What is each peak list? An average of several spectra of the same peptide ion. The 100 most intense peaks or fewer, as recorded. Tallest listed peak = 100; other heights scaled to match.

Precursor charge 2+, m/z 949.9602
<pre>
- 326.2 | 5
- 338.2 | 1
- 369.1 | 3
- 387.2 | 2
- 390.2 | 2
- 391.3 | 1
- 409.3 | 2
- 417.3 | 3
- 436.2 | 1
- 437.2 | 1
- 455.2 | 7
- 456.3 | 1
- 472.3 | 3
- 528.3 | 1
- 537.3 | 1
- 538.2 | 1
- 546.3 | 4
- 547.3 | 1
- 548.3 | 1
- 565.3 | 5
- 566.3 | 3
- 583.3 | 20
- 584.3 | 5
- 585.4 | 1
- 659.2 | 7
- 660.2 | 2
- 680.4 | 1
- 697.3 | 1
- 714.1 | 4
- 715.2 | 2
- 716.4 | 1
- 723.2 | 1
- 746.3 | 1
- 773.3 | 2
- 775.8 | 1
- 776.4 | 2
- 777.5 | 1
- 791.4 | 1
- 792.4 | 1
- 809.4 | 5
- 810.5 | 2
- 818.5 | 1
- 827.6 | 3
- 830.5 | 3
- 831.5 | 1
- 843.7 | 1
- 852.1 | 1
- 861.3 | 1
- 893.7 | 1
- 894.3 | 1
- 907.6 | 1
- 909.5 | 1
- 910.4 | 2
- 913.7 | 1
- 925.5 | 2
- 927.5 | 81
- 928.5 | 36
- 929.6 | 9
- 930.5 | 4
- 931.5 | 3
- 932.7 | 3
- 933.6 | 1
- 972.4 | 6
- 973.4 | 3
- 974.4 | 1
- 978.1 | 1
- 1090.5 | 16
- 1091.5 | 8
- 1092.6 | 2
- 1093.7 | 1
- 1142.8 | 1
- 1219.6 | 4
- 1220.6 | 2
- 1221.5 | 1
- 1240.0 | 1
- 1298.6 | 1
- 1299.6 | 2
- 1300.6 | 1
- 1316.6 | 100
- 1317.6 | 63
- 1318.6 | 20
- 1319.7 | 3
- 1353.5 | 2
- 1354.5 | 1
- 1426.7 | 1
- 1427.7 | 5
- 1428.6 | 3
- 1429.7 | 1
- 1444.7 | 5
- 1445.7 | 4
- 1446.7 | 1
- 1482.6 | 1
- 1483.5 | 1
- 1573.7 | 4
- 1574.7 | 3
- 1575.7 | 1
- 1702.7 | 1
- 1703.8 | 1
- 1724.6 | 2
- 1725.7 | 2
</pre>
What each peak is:
y3 +LER 417.3
y4 +E 546.3
y7 +GNL 830.5
y8 +P 927.5
y9 +Y 1090.5
y10 +E 1219.6
y11 +P 1316.6
y12 +Q 1444.7
y13 +E 1573.7
b3 +PVE 326.2
b4 +E 455.2
b5 +Q 583.3
b7 +PE 809.4
b8 +Y 972.4
y12-NH3 1427.7
b5-H2O 565.3
b4 isotope 456.3
y4 isotope 547.3
b5 isotope 584.3
b7 isotope 810.5
y7 isotope 831.5
y8 isotope 928.5
b8 isotope 973.4
y9 isotope 1091.5
y10 isotope 1220.6
y11 isotope 1317.6
y12-NH3 isotope 1428.6
y12 isotope 1445.7
y13 isotope 1574.7
Best hit: PVEEQPEYPGNLELER 0.99
Chemical formula: C83H127N21O30 | Calculated monoisotopic mass: 1897.9058 Da | Intensity explained: 74% | From protein: Pyruvate dehydrogenase E1 component (aceE, P0AFG8) | Location: 65-80 | Residues whose order the peaks leave open: P1-E3, G10-L12, L14-R16

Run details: Organism(s): Escherichia coli. Fragmentation method: CID. MS2 resolution: low (0.5 m/z tolerance).